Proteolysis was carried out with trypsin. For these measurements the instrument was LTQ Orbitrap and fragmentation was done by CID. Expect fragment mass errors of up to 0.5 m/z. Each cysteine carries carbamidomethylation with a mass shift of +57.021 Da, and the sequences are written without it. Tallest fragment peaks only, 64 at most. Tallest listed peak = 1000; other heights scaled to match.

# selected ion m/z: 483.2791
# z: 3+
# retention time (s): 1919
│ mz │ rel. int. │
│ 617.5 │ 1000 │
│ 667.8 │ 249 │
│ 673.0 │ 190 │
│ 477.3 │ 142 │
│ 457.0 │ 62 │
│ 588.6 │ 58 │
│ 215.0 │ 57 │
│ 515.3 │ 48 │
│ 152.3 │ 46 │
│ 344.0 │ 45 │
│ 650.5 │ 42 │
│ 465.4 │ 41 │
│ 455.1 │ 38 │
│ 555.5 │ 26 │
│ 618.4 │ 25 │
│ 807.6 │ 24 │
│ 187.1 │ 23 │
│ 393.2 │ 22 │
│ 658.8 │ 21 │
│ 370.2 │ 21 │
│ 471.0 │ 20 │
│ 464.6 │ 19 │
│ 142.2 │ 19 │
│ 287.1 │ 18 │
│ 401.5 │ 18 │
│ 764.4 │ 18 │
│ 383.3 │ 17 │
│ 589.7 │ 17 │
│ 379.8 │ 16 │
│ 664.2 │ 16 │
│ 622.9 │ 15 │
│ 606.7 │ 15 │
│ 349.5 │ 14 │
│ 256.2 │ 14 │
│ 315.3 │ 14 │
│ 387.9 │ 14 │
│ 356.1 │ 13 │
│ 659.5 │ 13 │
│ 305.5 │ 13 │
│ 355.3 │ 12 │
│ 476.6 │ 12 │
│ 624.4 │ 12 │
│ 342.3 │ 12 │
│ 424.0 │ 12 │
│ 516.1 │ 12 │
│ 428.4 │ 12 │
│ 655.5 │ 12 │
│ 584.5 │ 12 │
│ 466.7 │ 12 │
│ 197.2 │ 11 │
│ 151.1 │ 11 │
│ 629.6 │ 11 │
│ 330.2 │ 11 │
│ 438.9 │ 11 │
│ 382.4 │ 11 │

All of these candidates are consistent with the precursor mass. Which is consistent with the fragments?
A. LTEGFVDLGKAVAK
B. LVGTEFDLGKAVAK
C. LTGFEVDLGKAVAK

C (LTGFEVDLGKAVAK).

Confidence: very strong, 99%
Assigned peaks:
y12 2+ 617.5
y13 2+ 667.8
parent-H2O 3+ 477.3
b2 215.0
y10 2+ 515.3
a2 187.1
y4-H2O 370.2